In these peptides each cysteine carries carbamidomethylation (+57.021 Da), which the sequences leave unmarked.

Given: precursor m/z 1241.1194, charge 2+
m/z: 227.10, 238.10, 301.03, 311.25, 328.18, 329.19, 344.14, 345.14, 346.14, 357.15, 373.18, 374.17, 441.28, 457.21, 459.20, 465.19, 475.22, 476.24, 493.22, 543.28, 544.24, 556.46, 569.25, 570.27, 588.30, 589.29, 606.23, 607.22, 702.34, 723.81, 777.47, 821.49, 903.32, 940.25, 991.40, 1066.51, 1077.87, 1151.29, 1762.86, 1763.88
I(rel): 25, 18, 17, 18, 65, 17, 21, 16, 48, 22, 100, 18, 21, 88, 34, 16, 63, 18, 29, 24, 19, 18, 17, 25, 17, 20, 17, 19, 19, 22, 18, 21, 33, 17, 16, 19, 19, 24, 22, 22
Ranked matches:
  LMTIFLPNPFLGEDEDYLPEK	fairly high, 90%
Elemental formula: C116H173N23O35S | Theoretical neutral mass: 2480.2185 Da | Mass error: +2.3 ppm | Share of listed intensity explained: 37% | Organism: Trichodesmium erythraeum | Precursor neutral mass: 2480.224 Da | Stretches of unproven order: L1-T3, P7-L18, P19-K21
Fragment ions: 373.18 (y3), 1762.86 (y15), 346.14 (b3), 459.20 (b4), 606.23 (b5), 991.40 (y8-NH3), 227.10 (b2-H2O), 328.18 (b3-H2O), 441.28 (b4-H2O), 588.30 (b5-H2O), 374.17 (y3+i), 1763.88 (y15+i)

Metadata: Sample organism: Trichodesmium erythraeum IMS101. Sample conditions: strain: IMS101. The peptides result from digestion with trypsin. Analysis was carried out on Orbitrap Fusion. Low-resolution MS/MS; allow 0.5 m/z on fragment masses.